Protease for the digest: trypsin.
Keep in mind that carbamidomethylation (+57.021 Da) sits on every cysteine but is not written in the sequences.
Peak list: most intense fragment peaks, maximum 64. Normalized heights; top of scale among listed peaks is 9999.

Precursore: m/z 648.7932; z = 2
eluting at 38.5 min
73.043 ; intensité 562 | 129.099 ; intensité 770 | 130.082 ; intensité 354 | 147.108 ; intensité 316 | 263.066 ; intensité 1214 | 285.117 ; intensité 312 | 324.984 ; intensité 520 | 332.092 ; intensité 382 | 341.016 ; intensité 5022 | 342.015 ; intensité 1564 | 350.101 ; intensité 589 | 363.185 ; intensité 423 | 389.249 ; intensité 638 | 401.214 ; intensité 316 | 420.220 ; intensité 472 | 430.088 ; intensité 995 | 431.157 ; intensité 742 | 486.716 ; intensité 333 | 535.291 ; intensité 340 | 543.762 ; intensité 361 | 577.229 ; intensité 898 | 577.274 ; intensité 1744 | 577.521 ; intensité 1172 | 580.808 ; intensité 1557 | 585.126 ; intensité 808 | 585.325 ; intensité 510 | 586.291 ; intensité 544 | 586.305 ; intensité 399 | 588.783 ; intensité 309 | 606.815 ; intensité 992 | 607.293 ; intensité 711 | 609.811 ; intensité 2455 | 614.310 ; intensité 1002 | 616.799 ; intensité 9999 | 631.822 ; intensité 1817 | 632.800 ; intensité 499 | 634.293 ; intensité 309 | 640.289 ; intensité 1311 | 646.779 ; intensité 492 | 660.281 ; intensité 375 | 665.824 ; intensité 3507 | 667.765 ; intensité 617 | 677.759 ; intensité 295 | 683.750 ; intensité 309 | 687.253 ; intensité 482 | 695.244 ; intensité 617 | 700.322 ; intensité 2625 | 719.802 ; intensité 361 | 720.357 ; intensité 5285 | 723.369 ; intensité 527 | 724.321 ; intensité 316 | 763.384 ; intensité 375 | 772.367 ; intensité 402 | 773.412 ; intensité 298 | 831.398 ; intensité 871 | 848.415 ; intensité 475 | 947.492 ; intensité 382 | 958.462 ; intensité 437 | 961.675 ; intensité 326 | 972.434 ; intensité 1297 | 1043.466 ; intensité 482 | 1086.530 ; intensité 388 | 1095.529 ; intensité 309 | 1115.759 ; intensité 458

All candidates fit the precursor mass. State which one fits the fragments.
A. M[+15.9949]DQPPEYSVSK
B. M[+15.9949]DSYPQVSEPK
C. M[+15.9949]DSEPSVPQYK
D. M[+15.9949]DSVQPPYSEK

Answer: D (M[+15.9949]DSVQPPYSEK). The b and y ions that match come to 1 for A, 3 for B, 4 for C and 7 for D.

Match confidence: 99%
Annotation:
263.066,b2
332.092,b3-H2O
350.101,b3
363.185,y3
431.157,b4-H2O
577.229,b5
640.289,prec-NH3(2+)
720.357,y6
831.398,y7-NH3
848.415,y7
947.492,y8